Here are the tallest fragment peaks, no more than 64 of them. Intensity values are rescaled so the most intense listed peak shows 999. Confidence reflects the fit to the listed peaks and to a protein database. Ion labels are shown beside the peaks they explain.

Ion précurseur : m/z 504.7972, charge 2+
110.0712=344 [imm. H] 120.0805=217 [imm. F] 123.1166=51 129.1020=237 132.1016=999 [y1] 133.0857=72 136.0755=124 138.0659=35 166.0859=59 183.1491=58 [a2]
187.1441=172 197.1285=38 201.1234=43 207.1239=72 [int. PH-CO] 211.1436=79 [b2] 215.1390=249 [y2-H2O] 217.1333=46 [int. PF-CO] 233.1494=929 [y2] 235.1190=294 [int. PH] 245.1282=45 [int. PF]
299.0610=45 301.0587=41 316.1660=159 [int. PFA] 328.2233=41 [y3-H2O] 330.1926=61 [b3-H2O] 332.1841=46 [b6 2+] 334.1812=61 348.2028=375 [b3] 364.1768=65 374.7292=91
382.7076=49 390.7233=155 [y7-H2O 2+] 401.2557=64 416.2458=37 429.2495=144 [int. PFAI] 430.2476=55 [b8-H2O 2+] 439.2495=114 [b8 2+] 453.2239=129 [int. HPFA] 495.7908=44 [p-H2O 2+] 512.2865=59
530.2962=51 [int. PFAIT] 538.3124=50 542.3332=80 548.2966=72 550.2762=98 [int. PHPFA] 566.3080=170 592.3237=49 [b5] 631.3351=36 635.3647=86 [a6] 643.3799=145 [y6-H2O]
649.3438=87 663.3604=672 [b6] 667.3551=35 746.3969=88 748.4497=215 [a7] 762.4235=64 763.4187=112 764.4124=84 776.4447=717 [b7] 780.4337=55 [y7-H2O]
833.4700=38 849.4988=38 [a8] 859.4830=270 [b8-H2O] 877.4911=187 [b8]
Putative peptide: LPHPFAITI
Estimated confidence: 0.50
Close rivals: LPHPFALTL (0.50)
Measured neutral mass: 1007.580 Da

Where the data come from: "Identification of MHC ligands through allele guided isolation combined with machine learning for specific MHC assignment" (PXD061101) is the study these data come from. The sample analysed here came from Homo sapiens. Conditions of this sample: strain: LP-1; material: cell line MHC class I immunopeptides; extract: 35% acetonitrile C18 elution. Which protease was used? None; the peptides were measured undigested. MS/MS on Q Exactive, fragmentation by HCD.